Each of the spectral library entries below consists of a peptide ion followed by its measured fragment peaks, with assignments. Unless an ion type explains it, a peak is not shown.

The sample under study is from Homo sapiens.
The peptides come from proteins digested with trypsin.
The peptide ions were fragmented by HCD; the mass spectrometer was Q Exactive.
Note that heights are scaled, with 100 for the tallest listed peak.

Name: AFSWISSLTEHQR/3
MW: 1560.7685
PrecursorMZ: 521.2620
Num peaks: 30
102.055 5 imm. E
110.071 10 imm. H
120.081 100 imm. F
159.091 18 imm. W
173.128 9 int IS-28
175.119 13 y(1)
191.117 52 a(2)
197.128 5 int LT-18
201.123 12 int IS
215.137 4 int LT
219.112 18 b(2)
235.105 4 int FS
246.123 18 int SW-28
274.118 38 int SW
303.176 6 y(2)
306.142 4 b(3)
387.204 4 int SWI
435.723 7 y(7)^2
440.235 9 y(3)
479.239 18 y(8)^2
535.780 13 y(9)^2
569.279 7 y(4)
620.306 5 y(10)-17^2
621.295 6 b(11)-18^2
670.324 17 y(5)
672.335 9 y(11)^2
783.406 7 y(6)
870.435 11 y(7)
957.471 34 y(8)
1070.554 13 y(9)
How sure: 99%

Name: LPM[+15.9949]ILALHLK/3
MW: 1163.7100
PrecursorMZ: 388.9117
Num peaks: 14
110.071 100 imm. H
129.102 100 y(1)-18
130.086 52 y(1)-17
147.112 70 y(1)
199.130 27 y(3)^2
260.195 31 y(2)
351.215 96 y(9)^3
358.177 21 b(3)
397.256 17 y(3)
471.261 22 b(4)
477.792 17 y(8)^2
510.339 26 y(4)
526.318 29 y(9)^2
581.373 32 y(5)
How sure: 99%

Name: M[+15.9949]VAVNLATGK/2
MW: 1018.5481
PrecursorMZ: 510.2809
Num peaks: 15
129.102 67 y(1)-18
130.086 22 y(1)-17
147.112 39 y(1)
183.111 8 b(2)-64
204.133 13 y(2)
219.115 100 a(2)
247.108 38 b(2)
305.179 21 y(3)
318.148 23 b(3)
376.218 12 y(4)
478.277 29 prec-64^2
489.299 9 y(5)
603.343 23 y(6)
702.413 22 y(7)
773.449 58 y(8)
How sure: 99%